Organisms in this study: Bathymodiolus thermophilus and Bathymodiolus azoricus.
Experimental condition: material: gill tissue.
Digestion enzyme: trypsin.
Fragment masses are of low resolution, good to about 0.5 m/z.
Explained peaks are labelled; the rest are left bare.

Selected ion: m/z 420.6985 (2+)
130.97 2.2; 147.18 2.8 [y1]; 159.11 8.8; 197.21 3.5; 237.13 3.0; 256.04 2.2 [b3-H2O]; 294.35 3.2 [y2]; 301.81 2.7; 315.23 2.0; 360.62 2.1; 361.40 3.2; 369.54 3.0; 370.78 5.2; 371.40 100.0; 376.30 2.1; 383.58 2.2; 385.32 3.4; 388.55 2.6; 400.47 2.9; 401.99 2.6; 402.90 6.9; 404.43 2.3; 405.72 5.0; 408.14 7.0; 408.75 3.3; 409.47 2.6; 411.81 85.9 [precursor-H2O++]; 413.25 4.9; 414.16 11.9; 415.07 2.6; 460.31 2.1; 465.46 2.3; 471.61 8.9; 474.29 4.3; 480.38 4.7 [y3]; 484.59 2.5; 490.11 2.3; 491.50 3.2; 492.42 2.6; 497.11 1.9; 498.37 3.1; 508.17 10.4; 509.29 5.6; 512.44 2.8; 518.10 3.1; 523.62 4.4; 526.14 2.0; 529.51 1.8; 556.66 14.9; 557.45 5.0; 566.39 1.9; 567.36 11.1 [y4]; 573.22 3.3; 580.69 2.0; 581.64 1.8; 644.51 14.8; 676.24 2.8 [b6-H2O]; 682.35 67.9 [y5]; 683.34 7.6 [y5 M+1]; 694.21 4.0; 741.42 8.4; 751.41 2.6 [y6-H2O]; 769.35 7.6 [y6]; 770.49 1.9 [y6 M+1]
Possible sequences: {"ASDSWFK": "98%"}
Mods: none | Theoretical neutral mass: 839.3814 Da | Precursor error: +1.3 ppm | Bonds covered: 6 of 6 | Precursor neutral mass: 839.382 Da | Order not shown by the fragments: none